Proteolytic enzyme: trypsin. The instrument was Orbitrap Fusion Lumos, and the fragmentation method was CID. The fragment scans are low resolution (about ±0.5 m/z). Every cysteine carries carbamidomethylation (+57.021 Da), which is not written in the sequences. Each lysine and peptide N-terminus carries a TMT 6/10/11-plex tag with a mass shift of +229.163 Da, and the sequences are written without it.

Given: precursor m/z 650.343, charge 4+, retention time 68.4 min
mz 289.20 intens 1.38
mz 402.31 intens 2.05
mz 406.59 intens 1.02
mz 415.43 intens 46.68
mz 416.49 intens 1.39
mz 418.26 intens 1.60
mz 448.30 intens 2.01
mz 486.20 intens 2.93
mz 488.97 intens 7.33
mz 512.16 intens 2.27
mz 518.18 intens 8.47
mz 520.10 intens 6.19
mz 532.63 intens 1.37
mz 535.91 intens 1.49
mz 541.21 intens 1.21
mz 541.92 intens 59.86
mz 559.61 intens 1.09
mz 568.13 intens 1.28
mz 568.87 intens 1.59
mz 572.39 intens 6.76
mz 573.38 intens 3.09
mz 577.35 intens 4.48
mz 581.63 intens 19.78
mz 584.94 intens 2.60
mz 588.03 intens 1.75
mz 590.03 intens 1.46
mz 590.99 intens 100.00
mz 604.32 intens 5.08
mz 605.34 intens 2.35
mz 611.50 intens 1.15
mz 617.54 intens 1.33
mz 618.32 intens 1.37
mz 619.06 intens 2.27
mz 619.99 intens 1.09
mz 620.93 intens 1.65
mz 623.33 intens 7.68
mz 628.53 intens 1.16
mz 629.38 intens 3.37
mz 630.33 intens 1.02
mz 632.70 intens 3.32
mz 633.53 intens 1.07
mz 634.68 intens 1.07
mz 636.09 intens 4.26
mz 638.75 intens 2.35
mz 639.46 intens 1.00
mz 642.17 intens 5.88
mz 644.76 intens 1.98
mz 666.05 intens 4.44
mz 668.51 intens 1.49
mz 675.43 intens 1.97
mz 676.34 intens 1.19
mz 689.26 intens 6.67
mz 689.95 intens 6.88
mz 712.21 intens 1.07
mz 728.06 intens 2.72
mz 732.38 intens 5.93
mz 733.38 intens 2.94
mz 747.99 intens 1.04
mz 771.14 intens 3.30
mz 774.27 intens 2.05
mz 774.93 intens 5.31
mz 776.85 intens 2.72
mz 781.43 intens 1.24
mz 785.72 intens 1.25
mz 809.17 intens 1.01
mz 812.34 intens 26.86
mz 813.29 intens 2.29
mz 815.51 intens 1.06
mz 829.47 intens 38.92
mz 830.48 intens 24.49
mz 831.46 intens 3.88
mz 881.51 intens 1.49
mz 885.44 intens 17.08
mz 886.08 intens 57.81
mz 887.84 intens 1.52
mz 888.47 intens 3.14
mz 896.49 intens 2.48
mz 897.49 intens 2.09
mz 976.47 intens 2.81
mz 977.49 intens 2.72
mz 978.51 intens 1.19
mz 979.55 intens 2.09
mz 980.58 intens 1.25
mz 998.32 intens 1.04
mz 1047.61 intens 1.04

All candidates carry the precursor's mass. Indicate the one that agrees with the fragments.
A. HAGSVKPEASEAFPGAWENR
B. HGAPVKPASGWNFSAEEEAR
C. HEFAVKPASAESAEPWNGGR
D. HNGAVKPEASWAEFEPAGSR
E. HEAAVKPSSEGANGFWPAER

A = HAGSVKPEASEAFPGAWENR. b and y ions matched in the spectrum: 28 for A, 9 for B, 13 for C, 3 for D and 15 for E.

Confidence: secure
Annotation: 415.43: y7^2, 518.18: b11^3, 541.92: b12^3, 590.99: b13^3, 604.32: y4, 605.34: y4+i, 812.34: b12^2 or y7-NH3, 829.47: y7, 830.48: y7+i, 885.44: b13^2, 976.47: y8